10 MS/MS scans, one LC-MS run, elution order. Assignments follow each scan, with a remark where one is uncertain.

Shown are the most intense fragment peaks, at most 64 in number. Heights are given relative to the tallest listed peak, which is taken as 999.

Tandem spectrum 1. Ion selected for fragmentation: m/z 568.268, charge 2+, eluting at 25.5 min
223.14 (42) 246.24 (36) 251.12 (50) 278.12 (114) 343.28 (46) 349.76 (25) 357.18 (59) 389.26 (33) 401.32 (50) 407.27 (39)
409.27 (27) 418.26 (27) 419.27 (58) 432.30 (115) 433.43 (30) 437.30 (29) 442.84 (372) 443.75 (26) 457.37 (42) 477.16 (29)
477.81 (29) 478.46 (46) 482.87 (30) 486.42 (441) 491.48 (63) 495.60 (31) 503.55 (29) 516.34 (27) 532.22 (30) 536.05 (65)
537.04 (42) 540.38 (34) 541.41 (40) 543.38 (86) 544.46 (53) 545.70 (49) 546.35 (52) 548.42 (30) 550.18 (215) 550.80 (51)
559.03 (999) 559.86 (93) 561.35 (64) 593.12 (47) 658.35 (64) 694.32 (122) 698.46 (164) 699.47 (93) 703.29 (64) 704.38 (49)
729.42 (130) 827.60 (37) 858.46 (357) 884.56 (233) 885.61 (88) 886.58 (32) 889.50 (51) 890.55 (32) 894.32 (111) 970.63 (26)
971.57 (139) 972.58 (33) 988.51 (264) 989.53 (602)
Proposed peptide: IKAETDAEMQ
Confidence in the match: fairly confident, 95%
Mods: none
Protein: Uncharacterized protein YhdX (yhdX, O07593)
Protein positions: 12-21
Peak labels:
p-H2O++: 559.03
b9: 989.53
b9-H2O++: 486.42
b8: 858.46
b9-H2O: 971.57
b7: 729.42
y6: 694.32
y2: 278.12
y8: 894.32
b5: 543.38
b6: 658.35
y3: 407.27
y3-H2O: 389.26

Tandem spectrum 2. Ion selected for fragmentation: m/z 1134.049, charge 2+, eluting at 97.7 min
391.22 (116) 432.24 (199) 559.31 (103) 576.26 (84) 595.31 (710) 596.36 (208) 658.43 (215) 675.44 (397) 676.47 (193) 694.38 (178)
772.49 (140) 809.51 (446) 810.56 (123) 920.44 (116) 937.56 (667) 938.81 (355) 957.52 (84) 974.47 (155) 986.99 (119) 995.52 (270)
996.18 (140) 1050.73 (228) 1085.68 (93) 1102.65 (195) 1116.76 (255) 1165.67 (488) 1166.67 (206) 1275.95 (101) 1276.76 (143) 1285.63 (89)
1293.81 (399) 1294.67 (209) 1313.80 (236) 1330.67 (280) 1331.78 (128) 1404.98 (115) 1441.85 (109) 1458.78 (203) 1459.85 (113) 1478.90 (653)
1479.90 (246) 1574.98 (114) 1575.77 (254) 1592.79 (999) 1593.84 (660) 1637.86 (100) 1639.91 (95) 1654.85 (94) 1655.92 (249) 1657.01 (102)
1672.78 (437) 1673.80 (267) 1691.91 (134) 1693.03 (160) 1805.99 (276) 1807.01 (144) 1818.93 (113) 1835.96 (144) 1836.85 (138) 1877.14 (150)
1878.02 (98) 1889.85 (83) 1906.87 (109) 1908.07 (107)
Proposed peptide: unidentified

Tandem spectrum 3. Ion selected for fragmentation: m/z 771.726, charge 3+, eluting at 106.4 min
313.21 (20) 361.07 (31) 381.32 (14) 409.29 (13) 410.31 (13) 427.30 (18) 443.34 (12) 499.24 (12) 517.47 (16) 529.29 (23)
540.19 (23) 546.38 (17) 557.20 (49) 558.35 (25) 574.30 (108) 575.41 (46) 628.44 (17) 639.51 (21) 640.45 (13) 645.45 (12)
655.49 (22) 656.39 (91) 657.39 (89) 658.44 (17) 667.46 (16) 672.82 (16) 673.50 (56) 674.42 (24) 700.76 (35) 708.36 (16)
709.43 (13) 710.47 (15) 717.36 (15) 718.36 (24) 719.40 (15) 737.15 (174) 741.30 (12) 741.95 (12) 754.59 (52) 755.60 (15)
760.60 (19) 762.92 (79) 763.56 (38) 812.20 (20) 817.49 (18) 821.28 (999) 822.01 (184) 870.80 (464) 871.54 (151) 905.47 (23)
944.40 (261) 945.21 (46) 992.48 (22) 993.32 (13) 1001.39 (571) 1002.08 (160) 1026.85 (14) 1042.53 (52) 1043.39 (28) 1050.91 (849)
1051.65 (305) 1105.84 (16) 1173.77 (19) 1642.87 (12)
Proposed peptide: [Carbamidomethyl]-GVVNFVPGSGAEVGDYLVDHPK
Confidence in the match: doubtful, 25%
Peak labels:
y16++: 821.28
y20++: 1050.91
y19++: 1001.39
y17++: 870.80
y18++: 944.40
y7: 871.54
b5: 574.30
b6-NH3: 656.39
b6: 673.50
b11: 1042.53
b5-NH3: 557.20
b5 isotope: 575.41
y15-H2O++: 763.56
b6 isotope: 674.42
b3: 313.21

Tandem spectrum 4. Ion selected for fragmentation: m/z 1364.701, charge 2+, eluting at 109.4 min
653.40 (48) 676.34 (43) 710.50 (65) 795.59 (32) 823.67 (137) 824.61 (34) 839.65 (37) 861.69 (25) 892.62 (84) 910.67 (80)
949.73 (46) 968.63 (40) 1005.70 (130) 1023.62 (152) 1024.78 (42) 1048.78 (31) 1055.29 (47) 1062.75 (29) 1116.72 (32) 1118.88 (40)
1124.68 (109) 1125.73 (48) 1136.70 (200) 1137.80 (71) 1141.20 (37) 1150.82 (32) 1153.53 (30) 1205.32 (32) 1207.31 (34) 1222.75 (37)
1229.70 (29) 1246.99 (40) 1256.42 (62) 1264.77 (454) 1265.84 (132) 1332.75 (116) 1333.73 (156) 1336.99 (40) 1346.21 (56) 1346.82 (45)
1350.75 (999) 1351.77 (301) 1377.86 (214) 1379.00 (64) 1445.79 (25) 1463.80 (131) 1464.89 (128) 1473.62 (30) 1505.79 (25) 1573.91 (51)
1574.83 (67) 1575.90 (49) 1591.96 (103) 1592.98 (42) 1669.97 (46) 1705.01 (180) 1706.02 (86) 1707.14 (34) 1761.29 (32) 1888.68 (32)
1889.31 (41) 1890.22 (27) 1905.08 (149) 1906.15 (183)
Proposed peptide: SEVLHSGISIIQIPEGVEYGEGNTAK with an M+1 precursor
Confidence in the match: confident, 99%
Mods: none
Protein: Mannitol-specific phosphotransferase enzyme IIA component (mtlF, C0H3V2)
Protein positions: 69-94
Peak labels:
y13: 1350.75
b12: 1264.77
y13 isotope: 1351.77
b13: 1377.86
b11: 1136.70
y18 isotope: 1906.15
y16: 1705.01
y13-NH3: 1333.73
b10: 1023.62
y18: 1905.08
b8: 823.67
b12 isotope: 1265.84
y14: 1463.80
b10-H2O: 1005.70
y14 isotope: 1464.89
y13-H2O: 1332.75
y11: 1124.68
y15: 1591.96
y16 isotope: 1706.02
b9-H2O: 892.62
b9: 910.67
b11 isotope: 1137.80
y15-NH3: 1574.83
b7: 710.50
b13 isotope: 1379.00
y24++: 1256.42
y15-H2O: 1573.91
y15-NH3 isotope: 1575.90
y11 isotope: 1125.73
b6: 653.40
b10 isotope: 1024.78
y15 isotope: 1592.98
y9: 968.63
b11-H2O: 1118.88
y8: 839.65
b8 isotope: 824.61
a8: 795.59
y14-H2O: 1445.79

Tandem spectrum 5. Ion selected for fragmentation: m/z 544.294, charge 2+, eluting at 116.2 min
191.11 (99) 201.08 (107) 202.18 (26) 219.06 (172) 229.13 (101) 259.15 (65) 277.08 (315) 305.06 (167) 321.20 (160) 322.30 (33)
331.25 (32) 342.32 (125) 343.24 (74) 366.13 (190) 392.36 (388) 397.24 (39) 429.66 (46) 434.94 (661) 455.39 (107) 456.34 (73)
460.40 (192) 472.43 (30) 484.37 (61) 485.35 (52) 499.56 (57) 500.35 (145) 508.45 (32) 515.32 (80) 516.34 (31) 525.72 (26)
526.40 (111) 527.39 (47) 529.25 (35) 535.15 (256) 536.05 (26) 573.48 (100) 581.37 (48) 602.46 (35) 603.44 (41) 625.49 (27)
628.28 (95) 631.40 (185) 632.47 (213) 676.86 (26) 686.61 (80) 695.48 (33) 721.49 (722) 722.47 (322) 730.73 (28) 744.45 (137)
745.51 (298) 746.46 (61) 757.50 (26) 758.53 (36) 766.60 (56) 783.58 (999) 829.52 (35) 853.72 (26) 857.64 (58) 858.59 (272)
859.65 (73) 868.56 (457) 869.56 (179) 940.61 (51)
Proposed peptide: [Delta:H(2)C(2)]-DYPLIEVGR
Confidence in the match: leaning, 75%
Peak labels:
y7: 783.58
y7++: 392.36
a2: 277.08
p-H2O++: 535.15
y4: 460.40
b2: 305.06
y5: 573.48
b5: 628.28
y6: 686.61
b4: 515.32
y7-NH3: 766.60
y3: 331.25
b4 isotope: 516.34
b6: 757.50

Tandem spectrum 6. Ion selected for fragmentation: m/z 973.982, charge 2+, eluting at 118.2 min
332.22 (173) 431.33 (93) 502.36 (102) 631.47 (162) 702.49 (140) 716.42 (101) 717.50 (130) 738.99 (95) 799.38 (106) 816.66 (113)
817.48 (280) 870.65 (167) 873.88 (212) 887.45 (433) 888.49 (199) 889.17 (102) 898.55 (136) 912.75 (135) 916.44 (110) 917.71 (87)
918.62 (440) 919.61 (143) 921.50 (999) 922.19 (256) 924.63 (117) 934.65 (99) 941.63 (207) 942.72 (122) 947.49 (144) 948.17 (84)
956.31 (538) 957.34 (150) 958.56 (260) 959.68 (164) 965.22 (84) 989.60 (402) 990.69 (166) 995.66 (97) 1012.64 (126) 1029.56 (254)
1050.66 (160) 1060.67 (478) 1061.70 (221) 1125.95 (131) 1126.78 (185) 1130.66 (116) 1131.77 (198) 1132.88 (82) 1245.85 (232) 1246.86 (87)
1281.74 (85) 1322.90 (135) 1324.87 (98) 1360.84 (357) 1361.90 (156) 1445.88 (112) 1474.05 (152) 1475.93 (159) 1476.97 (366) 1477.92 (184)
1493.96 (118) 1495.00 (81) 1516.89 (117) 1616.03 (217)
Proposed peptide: none found

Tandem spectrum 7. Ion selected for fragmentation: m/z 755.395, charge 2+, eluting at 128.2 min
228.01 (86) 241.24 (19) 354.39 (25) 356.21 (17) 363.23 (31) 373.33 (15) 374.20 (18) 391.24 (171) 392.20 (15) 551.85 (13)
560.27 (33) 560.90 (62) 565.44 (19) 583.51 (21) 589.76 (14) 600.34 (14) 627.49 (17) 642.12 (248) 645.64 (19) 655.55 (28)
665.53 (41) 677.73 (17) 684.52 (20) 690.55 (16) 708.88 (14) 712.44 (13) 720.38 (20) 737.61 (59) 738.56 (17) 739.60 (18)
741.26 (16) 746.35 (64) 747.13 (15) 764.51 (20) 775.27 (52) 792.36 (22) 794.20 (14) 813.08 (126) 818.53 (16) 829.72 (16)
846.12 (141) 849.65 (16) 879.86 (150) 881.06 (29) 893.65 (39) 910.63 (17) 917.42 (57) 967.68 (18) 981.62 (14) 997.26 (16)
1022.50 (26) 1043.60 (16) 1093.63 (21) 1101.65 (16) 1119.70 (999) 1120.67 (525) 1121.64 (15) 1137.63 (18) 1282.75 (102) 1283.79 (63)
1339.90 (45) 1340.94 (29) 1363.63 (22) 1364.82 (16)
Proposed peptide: [Carbamidomethyl]-LGYPEEVYELLK
Confidence in the match: fairly confident, 85%
Mods: carbamidomethylation on the N-terminus
Protein: Cryptic catabolic NAD-specific glutamate dehydrogenase GudB (gudB, P50735)
Protein positions: 32-43
Peak labels:
y9: 1119.70
y9 isotope: 1120.67
y10++: 642.12
b3: 391.24
y10: 1282.75
b2: 228.01
y10 isotope: 1283.79
y11: 1339.90
y5: 665.53
y7: 893.65
a3: 363.23
y11 isotope: 1340.94
y8: 1022.50
b11: 1363.63
y6: 764.51
b11 isotope: 1364.82
b3 isotope: 392.20

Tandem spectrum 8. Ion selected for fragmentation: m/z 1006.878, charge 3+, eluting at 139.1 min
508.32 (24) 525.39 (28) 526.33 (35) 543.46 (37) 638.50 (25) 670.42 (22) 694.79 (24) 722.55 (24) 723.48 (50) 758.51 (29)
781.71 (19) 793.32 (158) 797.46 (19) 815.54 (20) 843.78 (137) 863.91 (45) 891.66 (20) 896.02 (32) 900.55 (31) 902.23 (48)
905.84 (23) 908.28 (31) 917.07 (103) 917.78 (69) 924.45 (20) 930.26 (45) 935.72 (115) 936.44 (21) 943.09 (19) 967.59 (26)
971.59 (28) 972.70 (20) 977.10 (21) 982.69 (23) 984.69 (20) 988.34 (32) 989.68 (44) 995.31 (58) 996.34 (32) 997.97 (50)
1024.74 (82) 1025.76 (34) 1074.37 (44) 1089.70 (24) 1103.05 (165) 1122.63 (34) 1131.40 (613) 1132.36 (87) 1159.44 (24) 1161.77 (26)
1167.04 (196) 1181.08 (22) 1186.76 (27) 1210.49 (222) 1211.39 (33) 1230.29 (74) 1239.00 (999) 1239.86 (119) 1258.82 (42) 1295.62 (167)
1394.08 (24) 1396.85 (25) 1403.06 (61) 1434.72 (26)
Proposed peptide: TITNIGSAGGQWFTPVINHPEVAILGIGR
Confidence in the match: confident, 99%
Mods: none
Protein: Dihydrolipoyllysine-residue acetyltransferase component of pyruvate dehydrogenase complex (pdhC, P21883)
Protein positions: 359-387
Peak labels:
y24++: 1239.00
y21++: 1131.40
y23++: 1210.49
y22++: 1167.04
y25++: 1295.62
y20++: 1103.05
y15++: 793.32
y16++: 843.78
y27+++: 935.72
y17++: 917.07
y10: 1024.74
b19++: 997.97
y19++: 1074.37
b5: 543.46
b5-NH3: 526.33
y10 isotope: 1025.76
b8: 758.51
b5-H2O: 525.39
b12: 1186.76
y11: 1161.77
b14: 1434.72
b7-NH3: 670.42

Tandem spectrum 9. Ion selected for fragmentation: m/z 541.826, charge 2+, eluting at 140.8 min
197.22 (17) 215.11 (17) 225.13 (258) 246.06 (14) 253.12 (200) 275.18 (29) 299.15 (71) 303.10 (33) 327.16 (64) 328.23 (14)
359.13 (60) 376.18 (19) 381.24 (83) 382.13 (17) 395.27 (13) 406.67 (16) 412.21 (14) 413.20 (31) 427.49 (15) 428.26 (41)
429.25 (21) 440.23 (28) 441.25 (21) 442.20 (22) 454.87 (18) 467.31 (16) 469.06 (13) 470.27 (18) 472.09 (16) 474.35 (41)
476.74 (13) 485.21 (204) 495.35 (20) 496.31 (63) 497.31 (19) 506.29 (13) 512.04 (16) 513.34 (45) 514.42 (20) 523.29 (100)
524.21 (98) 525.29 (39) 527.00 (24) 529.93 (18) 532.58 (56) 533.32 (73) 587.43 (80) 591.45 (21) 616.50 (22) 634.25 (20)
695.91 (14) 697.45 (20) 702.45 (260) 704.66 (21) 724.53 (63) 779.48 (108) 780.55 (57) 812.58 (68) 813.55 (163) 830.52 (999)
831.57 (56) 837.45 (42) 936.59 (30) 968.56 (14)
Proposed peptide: [Delta:H(2)C(2)]-LLQDIDLVK
Confidence in the match: leaning, 75%
Peak labels:
y7: 830.52
y6: 702.45
a2: 225.13
b2: 253.12
y7-NH3: 813.55
b3: 381.24
y5: 587.43
y7-H2O: 812.58
b6: 724.53
b4: 496.31
y7 isotope: 831.57
b7: 837.45
y4: 474.35
b8: 936.59
b5-H2O: 591.45
b4 isotope: 497.31
b3 isotope: 382.13

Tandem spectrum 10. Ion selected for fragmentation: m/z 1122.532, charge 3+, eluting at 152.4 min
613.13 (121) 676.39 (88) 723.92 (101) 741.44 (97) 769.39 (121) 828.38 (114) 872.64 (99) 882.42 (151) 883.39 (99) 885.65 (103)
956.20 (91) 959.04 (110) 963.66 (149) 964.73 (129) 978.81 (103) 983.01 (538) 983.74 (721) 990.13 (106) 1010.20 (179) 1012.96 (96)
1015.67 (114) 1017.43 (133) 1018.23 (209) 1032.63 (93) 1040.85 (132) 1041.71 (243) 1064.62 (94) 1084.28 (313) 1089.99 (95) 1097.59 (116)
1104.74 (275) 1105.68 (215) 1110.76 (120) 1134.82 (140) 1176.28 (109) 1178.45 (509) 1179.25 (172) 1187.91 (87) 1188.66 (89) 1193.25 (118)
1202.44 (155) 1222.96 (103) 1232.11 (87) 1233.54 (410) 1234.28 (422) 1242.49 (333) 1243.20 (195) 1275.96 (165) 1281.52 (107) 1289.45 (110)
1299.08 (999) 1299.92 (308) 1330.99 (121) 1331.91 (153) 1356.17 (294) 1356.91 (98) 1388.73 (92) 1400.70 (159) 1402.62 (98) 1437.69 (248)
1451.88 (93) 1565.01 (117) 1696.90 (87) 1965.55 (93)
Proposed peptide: GC[Carbamidomethyl]DC[Carbamidomethyl]YIIQSTSDPVN[Deamidated]EHIMELLIMVDALK
Confidence in the match: fairly confident, 85%
Mods: carbamidomethylation on C2, carbamidomethylation on C4 and deamidation on N15
Protein: Ribose-phosphate pyrophosphokinase (prs, P14193)
Protein positions: 56-84
Peak labels:
y23++: 1299.08
y17++: 983.74
y21++: 1178.45
y22++: 1242.49
y19++: 1084.28
y24++: 1356.17
y25++: 1437.69
y11: 1275.96
b12: 1400.70
b7: 882.42
b6: 769.39
b9: 1097.59
y14++: 828.38
y9: 1015.67
b22++: 1289.45
b20++: 1176.28
y15++ or y8-NH3: 885.65
b7 isotope: 883.39
b25-H2O++: 1451.88
y12: 1388.73
y6: 676.39

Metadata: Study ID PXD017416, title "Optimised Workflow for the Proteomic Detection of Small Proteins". Organism: Bacillus subtilis subsp. subtilis str. 168. Recorded for this sample: strain: 168 trp+; material: cells; extract: trypsin digest; method: LTQ Orbitrap Elite, CID. Digestion enzyme: trypsin. MS2 fragmentation method: CID. Fragment tolerance: 0.5 m/z.